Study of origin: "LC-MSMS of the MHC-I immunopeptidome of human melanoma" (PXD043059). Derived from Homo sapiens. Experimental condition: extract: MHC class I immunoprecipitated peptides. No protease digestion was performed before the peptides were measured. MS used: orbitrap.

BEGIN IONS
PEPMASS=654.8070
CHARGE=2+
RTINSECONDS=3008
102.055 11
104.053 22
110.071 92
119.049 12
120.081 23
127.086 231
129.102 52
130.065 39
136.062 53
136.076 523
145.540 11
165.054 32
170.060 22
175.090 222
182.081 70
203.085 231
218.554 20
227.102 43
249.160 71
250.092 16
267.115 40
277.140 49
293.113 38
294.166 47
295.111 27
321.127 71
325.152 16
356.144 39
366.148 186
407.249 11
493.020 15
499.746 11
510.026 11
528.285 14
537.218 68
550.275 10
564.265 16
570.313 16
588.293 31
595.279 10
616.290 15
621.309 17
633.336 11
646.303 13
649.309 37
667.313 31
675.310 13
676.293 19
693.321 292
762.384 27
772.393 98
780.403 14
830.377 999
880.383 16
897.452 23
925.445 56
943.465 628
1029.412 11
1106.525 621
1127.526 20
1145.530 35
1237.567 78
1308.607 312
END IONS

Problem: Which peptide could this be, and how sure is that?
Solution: AMYLHRPEEY - very strong, 99%

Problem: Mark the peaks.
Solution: 182.081 y1, 537.218 y4, 693.321 y5, 830.377 y6, 943.465 y7, 1106.525 y8, 1237.567 y9, 203.085 b2, 366.148 b3, 616.290 b5, 772.393 b6, 499.746 b8^2+, 1127.526 b9, 564.265 b9^2+, 293.113 y2-H2O, 675.310 y5-H2O, 676.293 y5-NH3, 925.445 y7-H2O, 175.090 a2, 588.293 a5, 1308.607 precursor, 227.102 int. PE, 267.115 int. MY-CO, 294.166 int. HR, 295.111 int. MY, 356.144 int. PEE, 407.249 int. LHR, 570.313 int. YLHR, 102.055 immonium E, 104.053 immonium M, 110.071 immonium H, 136.076 immonium Y